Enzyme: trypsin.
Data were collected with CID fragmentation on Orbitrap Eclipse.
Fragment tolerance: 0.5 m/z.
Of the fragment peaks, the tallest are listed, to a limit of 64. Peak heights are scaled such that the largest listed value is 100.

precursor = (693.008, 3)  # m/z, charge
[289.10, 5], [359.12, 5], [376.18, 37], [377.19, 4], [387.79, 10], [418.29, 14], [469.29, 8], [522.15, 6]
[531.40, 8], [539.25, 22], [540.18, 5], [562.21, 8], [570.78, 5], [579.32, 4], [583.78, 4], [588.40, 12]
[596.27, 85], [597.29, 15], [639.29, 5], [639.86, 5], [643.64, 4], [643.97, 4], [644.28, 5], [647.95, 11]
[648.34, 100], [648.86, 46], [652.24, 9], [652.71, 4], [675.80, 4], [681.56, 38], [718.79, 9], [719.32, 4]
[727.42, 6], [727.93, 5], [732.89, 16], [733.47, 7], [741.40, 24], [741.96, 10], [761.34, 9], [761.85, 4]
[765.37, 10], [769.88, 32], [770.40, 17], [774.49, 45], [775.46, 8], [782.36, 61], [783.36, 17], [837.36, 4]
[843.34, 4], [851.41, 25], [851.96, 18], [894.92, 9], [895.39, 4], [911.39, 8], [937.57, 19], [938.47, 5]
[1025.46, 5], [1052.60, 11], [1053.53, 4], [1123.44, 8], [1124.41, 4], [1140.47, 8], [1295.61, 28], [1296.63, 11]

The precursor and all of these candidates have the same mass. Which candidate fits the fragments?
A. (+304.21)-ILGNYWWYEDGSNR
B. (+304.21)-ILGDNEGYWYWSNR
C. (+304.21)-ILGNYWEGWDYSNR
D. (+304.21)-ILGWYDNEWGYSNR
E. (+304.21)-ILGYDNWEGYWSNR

D. The matched b and y ions number 5 for A, 7 for B, 6 for C, 17 for D and 9 for E.

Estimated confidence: very high, 99%
Assignments:
289.10 y2
376.18 y3
539.25 y4
596.27 y5
782.36 y6
911.39 y7
1025.46 y8
1140.47 y9
570.78 y9(2+)
652.24 y10(2+)
418.29 b1
531.40 b2
588.40 b3
774.49 b4
387.79 b4(2+)
937.57 b5
469.29 b5(2+)
1052.60 b6
583.78 b7(2+)
1295.61 b8
648.34 b8(2+)
741.40 b9(2+)
769.88 b10(2+)
851.41 b11(2+)
894.92 b12(2+)
359.12 y3-17
522.15 y4-17
579.32 y5-17
1123.44 y9-17
639.29 b8-18(2+)
761.34 b10-18(2+) or b10-17(2+)
377.19 y3 M+1
540.18 y4 M+1
597.29 y5 M+1
775.46 b4 M+1
783.36 y6 M+1
938.47 b5 M+1
1053.53 b6 M+1
1124.41 y9-17 M+1
1296.63 b8 M+1